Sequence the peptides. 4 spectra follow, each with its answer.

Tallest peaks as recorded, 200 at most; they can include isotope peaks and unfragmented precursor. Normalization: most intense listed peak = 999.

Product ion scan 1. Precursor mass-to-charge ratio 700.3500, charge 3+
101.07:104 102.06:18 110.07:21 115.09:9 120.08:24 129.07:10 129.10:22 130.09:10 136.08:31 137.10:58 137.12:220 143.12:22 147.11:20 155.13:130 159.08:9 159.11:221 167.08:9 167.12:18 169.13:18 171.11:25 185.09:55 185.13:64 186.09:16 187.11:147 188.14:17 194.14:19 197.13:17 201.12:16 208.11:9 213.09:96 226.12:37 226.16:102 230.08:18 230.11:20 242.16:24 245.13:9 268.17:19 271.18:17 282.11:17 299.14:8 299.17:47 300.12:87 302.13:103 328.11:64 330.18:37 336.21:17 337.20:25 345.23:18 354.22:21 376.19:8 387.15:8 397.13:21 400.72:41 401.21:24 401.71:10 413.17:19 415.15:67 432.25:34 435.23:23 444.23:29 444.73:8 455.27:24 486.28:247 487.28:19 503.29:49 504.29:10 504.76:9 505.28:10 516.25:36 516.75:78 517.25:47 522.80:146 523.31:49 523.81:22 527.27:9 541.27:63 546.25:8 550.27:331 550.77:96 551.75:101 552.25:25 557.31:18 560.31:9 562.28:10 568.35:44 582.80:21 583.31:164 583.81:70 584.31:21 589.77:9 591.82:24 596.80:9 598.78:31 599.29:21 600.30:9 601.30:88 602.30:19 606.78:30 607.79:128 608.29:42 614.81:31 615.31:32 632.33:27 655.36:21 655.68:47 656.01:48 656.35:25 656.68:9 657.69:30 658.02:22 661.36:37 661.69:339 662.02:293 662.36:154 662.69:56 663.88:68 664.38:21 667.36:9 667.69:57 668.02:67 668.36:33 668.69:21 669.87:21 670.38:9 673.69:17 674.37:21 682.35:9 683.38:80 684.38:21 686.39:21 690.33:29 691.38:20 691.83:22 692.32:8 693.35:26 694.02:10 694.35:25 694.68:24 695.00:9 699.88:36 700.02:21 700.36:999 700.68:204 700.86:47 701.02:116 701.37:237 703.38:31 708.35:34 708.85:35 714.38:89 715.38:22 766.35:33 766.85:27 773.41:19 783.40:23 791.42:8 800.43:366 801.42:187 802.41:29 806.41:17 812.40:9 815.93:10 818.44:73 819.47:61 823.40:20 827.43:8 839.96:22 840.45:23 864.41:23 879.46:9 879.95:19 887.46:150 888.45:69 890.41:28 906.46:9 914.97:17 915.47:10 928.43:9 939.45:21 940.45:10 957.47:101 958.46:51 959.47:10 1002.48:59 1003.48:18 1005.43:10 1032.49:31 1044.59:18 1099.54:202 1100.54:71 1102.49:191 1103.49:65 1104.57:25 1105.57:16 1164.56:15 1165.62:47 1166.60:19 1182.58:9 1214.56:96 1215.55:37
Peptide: PGQFIRSVDPDSPAEASGLR
ID confidence: 0.90
Chemical formula: C90H143N27O31
Explained intensity: 24%
Identified fragments: 800.43 -> y8 | 550.27 -> y11++ | 1099.54 -> y11 | 887.46 -> y9 | 607.79 -> y12++ | 101.07 -> immonium Q | 302.13 -> internal SVD | 1214.56 -> y12 | 550.77 -> y11++ isotope | 300.12 -> internal PDS | 1100.54 -> y11 isotope | 415.15 -> internal DPDS | 328.11 -> internal DPD | 541.27 -> y11-H2O++ | 1002.48 -> y10 | 503.29 -> y5 | 608.29 -> y12++ isotope | 400.72 -> y8++ | 432.25 -> y4 | 615.31 -> y6-NH3 | 598.78 -> y12-H2O++ | 690.33 -> b13-NH3++ | 444.23 -> y9++ | 632.33 -> y6 | 120.08 -> immonium F | 435.23 -> y9-H2O++ | 783.40 -> y8-NH3 | 691.83 -> y14-H2O++ | 599.29 -> y12-H2O++ isotope | 102.06 -> immonium E | 1003.48 -> y10 isotope | 345.23 -> y3 | 271.18 -> y2-NH3 | 282.11 -> internal PDS-H2O | 504.29 -> internal FIRS | 692.32 -> y14-NH3++ | 444.73 -> y9++ isotope

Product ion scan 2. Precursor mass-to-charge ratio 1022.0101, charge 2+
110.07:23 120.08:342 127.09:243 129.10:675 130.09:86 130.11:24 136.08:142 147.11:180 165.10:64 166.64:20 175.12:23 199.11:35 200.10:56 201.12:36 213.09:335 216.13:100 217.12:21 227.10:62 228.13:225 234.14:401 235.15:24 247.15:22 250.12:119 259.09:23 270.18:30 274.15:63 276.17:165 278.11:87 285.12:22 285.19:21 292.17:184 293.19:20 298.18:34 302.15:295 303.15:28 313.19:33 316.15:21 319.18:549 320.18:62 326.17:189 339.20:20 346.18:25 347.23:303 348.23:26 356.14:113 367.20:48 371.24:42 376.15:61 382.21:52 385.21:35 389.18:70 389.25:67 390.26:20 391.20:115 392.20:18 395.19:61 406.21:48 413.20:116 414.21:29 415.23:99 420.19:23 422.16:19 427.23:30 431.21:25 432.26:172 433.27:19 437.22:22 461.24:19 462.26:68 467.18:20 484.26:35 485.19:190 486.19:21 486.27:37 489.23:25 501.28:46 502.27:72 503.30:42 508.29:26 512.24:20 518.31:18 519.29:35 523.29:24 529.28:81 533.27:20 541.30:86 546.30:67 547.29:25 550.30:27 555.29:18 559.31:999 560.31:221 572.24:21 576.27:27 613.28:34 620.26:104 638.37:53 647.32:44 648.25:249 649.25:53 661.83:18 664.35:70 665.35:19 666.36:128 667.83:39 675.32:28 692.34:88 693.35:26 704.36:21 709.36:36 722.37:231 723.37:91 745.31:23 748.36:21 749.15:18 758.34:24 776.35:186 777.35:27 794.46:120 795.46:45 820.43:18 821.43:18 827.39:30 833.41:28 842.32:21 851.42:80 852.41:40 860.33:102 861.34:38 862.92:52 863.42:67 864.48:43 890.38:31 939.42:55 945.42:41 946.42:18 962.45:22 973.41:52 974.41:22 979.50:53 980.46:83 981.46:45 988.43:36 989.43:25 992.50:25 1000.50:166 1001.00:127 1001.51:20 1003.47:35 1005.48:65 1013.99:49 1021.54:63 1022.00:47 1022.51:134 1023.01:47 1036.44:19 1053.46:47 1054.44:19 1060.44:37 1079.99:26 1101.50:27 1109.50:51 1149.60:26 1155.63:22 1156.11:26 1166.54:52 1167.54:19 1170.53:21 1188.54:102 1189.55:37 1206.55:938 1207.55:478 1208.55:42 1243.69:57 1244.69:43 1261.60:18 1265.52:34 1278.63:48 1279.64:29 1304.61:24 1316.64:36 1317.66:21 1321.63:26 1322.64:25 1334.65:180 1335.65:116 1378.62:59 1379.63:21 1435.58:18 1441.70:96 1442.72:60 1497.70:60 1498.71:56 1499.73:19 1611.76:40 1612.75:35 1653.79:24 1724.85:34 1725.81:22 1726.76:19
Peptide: [Carbamyl]-FKLNYKPEEEYPDLSK
ID confidence: 0.98
Chemical formula: C94H139N21O30
Explained intensity: 68%
Identified fragments: 559.31 -> y5 | 1206.55 -> y10 | 129.10 -> y1-H2O | 319.18 -> b2 | 1207.55 -> y10 isotope | 234.14 -> y2 | 120.08 -> immonium F | 213.09 -> internal PD | 347.23 -> y3 | 302.15 -> b2-NH3 | 648.25 -> internal PEEEY | 722.37 -> y6 | 228.13 -> internal LN | 560.31 -> y5 isotope | 485.19 -> internal PEEE | 326.17 -> internal PDL | 292.17 -> internal YK | 147.11 -> y1 | 1334.65 -> y11 | 432.26 -> b3 | 136.08 -> immonium Y | 250.12 -> internal NY-CO | 1335.65 -> y11 isotope | 413.20 -> internal PDLS | 391.20 -> internal LNY | 356.14 -> internal PEE | 1188.54 -> y10-H2O | 216.13 -> y2-H2O | 415.23 -> b3-NH3 | 723.37 -> y6 isotope | 692.34 -> b5-NH3 | 278.11 -> internal NY | 541.30 -> y5-H2O | 130.09 -> y1-NH3 | 980.46 -> y8 | 529.28 -> b4-NH3 | 851.42 -> y7 | 462.26 -> y4 | 546.30 -> b4 | 863.42 -> y14++ isotope | 227.10 -> internal PE | 320.18 -> b2 isotope | 376.15 -> internal YPD | 1497.70 -> y12 | 1498.71 -> y12 isotope | 649.25 -> internal PEEEY isotope | 862.92 -> y14++ | 1109.50 -> y9 | 406.21 -> internal NYK | 1022.00 -> precursor++ | 981.46 -> y8 isotope | 852.41 -> y7 isotope | 1611.76 -> y13 | 667.83 -> y11++ | 1189.55 -> y10-H2O isotope | 1316.64 -> y11-H2O | 709.36 -> b5 | 201.12 -> internal LS | 519.29 -> internal KLNY | 1612.75 -> y13 isotope | 199.11 -> internal PE-CO | 1724.85 -> y14 | 414.21 -> internal PDLS isotope | 303.15 -> b2-NH3 isotope | 833.41 -> y7-H2O | 348.23 -> y3 isotope | 693.35 -> b5-NH3 isotope | 1321.63 -> b10 | 489.23 -> internal YPDL | 1322.64 -> b10 isotope | 1304.61 -> b10-NH3 | 235.15 -> y2 isotope | 130.11 -> y1-H2O isotope | 745.31 -> internal PEEEYP | 259.09 -> internal EE | 962.45 -> y8-H2O | 217.12 -> y2-NH3 | 316.15 -> internal DLS | 486.19 -> internal PEEE isotope | 704.36 -> y6-H2O | 422.16 -> internal EEY | 820.43 -> b6-NH3 | 821.43 -> b6-NH3 isotope | 392.20 -> internal LNY isotope | 518.31 -> a4

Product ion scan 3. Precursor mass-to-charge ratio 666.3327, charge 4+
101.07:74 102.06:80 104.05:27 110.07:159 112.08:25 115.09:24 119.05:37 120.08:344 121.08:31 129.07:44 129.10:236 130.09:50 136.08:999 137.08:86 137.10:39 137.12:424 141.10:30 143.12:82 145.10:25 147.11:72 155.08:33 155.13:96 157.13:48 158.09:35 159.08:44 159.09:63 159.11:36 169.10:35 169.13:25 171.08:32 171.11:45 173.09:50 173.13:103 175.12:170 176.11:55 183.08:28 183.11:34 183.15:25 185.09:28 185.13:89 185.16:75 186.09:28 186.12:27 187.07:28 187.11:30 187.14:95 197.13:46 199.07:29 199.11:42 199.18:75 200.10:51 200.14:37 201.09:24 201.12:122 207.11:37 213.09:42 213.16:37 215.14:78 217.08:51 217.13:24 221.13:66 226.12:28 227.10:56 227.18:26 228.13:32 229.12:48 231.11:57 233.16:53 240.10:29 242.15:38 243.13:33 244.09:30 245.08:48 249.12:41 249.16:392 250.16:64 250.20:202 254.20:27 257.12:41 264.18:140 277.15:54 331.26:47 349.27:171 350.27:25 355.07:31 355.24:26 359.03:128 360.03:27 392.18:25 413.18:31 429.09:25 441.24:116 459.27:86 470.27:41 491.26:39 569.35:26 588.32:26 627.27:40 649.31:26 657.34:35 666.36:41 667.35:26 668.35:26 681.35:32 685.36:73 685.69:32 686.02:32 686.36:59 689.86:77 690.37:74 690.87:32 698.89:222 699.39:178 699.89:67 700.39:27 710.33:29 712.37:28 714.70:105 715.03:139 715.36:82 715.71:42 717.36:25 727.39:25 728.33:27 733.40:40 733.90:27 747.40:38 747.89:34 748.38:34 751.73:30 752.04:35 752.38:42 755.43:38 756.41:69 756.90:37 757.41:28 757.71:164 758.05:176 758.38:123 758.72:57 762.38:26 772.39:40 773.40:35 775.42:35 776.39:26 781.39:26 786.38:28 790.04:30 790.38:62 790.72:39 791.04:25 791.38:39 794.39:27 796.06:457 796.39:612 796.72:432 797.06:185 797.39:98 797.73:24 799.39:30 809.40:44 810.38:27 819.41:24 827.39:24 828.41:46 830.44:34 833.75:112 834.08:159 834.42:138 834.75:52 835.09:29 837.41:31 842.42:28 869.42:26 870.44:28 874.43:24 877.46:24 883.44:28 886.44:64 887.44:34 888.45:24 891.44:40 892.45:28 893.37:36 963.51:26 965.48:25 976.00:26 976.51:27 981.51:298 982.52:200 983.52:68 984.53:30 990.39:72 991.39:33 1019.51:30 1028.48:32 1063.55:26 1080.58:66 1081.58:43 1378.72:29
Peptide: YLDESSGGWRDGRALINSPEGAVGR
ID confidence: 0.99
Chemical formula: C113H176N36O39
Explained intensity: 48%
Identified fragments: 136.08 -> immonium Y | 796.39 -> y23+++ isotope | 796.06 -> y23+++ | 796.72 -> y23+++ 2nd isotope | 249.16 -> a2 | 981.51 -> y10-H2O | 698.89 -> y14++ | 982.52 -> y10-H2O isotope | 797.06 -> y23+++ 3rd isotope | 699.39 -> y14++ isotope | 758.05 -> y22+++ isotope | 175.12 -> y1 | 757.71 -> y22+++ | 834.08 -> y24+++ isotope | 715.03 -> y21+++ isotope | 834.42 -> y24+++ 2nd isotope | 758.38 -> y22+++ 2nd isotope | 833.75 -> y24+++ | 714.70 -> y21+++ | 459.27 -> y5 | 137.08 -> immonium Y isotope | 715.36 -> y21+++ 2nd isotope | 102.06 -> immonium E | 685.36 -> y7 | 756.41 -> y15++ | 983.52 -> y10-H2O 2nd isotope | 699.89 -> y14++ 2nd isotope | 250.16 -> a2 isotope | 886.44 -> y9 | 159.09 -> immonium W | 686.36 -> y20+++ 2nd isotope | 758.72 -> y22+++ 3rd isotope | 277.15 -> b2 | 834.75 -> y24+++ 3rd isotope | 772.39 -> y8 | 491.26 -> y10-H2O++ | 747.40 -> y15-H2O++ | 773.40 -> y8 isotope | 158.09 -> y1-NH3 | 887.44 -> y9 isotope | 747.89 -> y15-NH3++ | 685.69 -> y20+++ | 686.02 -> y20+++ isotope | 228.13 -> internal GAV | 984.53 -> y10-H2O 3rd isotope | 1019.51 -> y20-NH3++ | 700.39 -> y14++ 3rd isotope | 976.51 -> y19-NH3++ isotope | 668.35 -> y7-NH3 | 976.00 -> y19-NH3++ | 869.42 -> y9-NH3 | 392.18 -> b3 | 888.45 -> y9 2nd isotope

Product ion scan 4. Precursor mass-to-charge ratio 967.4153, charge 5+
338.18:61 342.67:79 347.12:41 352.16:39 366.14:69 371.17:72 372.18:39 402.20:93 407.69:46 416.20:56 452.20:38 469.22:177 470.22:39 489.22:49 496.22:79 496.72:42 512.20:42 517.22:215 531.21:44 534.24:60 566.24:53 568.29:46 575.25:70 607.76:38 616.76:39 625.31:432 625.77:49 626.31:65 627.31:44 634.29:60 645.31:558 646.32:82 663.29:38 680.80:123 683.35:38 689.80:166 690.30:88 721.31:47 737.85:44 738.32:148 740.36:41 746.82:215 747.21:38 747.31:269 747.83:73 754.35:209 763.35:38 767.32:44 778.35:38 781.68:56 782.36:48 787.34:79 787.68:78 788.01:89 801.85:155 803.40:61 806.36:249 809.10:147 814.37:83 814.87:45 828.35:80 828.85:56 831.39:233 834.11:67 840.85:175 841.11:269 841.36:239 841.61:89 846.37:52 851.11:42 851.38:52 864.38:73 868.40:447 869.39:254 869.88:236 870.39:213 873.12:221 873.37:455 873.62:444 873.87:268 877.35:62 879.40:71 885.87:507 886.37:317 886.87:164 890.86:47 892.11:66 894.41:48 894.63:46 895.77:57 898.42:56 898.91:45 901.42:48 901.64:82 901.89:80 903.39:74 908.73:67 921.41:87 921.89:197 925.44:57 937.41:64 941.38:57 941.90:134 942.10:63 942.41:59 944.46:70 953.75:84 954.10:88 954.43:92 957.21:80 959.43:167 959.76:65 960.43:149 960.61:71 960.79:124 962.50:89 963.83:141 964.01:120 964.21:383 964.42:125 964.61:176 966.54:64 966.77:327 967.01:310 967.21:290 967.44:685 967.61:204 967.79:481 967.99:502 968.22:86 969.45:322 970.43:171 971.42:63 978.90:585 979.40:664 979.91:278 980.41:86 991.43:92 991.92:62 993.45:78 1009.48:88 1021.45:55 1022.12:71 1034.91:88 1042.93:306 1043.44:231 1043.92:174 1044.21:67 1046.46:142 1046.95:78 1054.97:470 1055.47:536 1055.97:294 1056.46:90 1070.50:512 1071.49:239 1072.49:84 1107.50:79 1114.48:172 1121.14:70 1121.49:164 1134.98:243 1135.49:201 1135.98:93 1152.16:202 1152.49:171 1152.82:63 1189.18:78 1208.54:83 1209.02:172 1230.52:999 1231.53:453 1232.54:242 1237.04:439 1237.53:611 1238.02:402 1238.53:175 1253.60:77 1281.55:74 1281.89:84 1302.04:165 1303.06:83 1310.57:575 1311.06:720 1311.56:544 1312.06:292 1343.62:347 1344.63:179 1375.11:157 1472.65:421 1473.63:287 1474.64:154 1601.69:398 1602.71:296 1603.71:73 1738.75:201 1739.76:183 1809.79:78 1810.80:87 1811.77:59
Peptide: RDNMKWC[Carbamidomethyl]GTTQNYDADQKFGFC[Carbamidomethyl]PMAAHEEIC[Carbamidomethyl]TTNEGVMYR at M+1
ID confidence: 0.90
Chemical formula: C203H303N59O67S6
Explained intensity: 60%
Identified fragments: 1230.52 -> y10 | 1311.06 -> y22++ isotope | 979.40 -> b16++ isotope | 1237.53 -> y21++ isotope | 978.90 -> b16++ | 1310.57 -> y22++ | 645.31 -> b5 | 1311.56 -> y22++ 2nd isotope | 1055.47 -> y18++ isotope | 1070.50 -> y9 | 885.87 -> b14++ | 1054.97 -> y18++ | 1231.53 -> y10 isotope | 868.40 -> y7 | 1237.04 -> y21++ | 625.31 -> y5 | 1472.65 -> y12 | 1238.02 -> y21++ 2nd isotope | 1601.69 -> y13 | 1343.62 -> y11 | 969.45 -> y8 | 886.37 -> b14++ isotope | 1042.93 -> b17++ | 1602.71 -> y13 isotope | 1055.97 -> y18++ 2nd isotope | 1312.06 -> y22++ 3rd isotope | 979.91 -> b16++ 2nd isotope | 806.36 -> b20+++ | 1134.98 -> y19++ | 1232.54 -> y10 2nd isotope | 1071.49 -> y9 isotope | 869.88 -> y14++ | 831.39 -> b6 | 1043.44 -> b17++ isotope | 517.22 -> b4 | 746.82 -> b12++ | 754.35 -> y6 | 1152.16 -> y29+++ | 1738.75 -> y14 | 1135.49 -> y19++ isotope | 1739.76 -> y14 isotope | 1344.63 -> y11 isotope | 469.22 -> y3 | 1238.53 -> y21++ 3rd isotope | 1209.02 -> b20++ | 1152.49 -> y29+++ isotope | 959.43 -> y24+++ | 689.80 -> b11++ | 1302.04 -> y22-NH3++ | 886.87 -> b14++ 2nd isotope | 738.32 -> b18+++ | 1046.46 -> y18-NH3++ | 963.83 -> precursor-NH3^5 | 680.80 -> b11-H2O++ | 1135.98 -> y19++ 2nd isotope | 991.43 -> b7 | 690.30 -> b11++ isotope | 921.41 -> b15++ | 1810.80 -> y15 isotope | 980.41 -> b16++ 3rd isotope | 814.37 -> b6-NH3 | 646.32 -> b5 isotope | 828.35 -> b13++ | 496.22 -> b7++ | 787.34 -> b19+++ | 1809.79 -> y15 | 1603.71 -> y13 2nd isotope | 371.17 -> internal PMAA | 575.25 -> b9++ | 908.73 -> b22+++ | 626.31 -> y5 isotope | 1152.82 -> y29+++ 2nd isotope | 877.35 -> b14-NH3++ | 803.40 -> a6 | 338.18 -> y2 | 828.85 -> b13++ isotope | 416.20 -> b6++ | 1021.45 -> y26+++ | 566.24 -> b9-H2O++ | 851.38 -> y7-NH3 | 625.77 -> b10++ | 489.22 -> a4 | 568.29 -> y4 | 407.69 -> b6-NH3++ | 627.31 -> y5 2nd isotope | 496.72 -> b7++ isotope | 352.16 -> internal FGF | 372.18 -> internal EEI | 616.76 -> b10-H2O++ | 452.20 -> y3-NH3

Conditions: Sample organism: Homo sapiens. The protein sample was treated with trypsin for digestion. These are HCD spectra.